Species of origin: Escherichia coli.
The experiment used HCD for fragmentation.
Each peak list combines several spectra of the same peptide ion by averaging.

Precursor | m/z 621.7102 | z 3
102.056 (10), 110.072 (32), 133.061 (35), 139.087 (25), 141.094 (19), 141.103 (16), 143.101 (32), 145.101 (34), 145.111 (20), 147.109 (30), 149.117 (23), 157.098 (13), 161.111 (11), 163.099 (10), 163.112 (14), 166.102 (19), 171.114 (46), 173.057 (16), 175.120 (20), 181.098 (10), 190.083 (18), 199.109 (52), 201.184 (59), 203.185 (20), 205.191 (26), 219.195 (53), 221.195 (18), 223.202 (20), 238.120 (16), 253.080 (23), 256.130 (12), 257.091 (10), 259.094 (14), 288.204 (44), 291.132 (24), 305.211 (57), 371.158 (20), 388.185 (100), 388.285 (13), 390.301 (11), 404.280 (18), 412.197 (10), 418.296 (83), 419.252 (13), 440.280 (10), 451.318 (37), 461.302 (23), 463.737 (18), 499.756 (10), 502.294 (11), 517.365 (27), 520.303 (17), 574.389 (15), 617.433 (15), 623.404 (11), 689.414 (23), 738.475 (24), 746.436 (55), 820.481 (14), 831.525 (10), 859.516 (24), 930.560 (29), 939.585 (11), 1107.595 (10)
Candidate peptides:
1. [+304.2054]-IVGDGIAIK[+304.2054]PTGN	99%
Theoretical neutral mass: 1862.1087 Da; Bonds covered: 12 of 12; Species: Escherichia coli; Stretches of unproven order: none
Explained peaks:
| m/z | ion |
|---|---|
| 133.061 | y1 |
| 173.057 | y2-NH3 |
| 190.083 | y2 |
| 238.120 | int. PTG-H2O |
| 256.130 | int. PTG |
| 291.132 | y3 |
| 305.211 | whole tag |
| 371.158 | y4-NH3 |
| 388.185 | y4 |
| 390.301 | a1 |
| 418.296 | b1 |
| 517.365 | b2 |
| 574.389 | b3 |
| 617.433 | int. AIK[+304.2054] |
| 689.414 | b4 |
| 738.475 | b9^2 |
| 746.436 | b5 |
| 820.481 | y5 |
| 831.525 | a6 |
| 859.516 | b6 |
| 930.560 | b7 |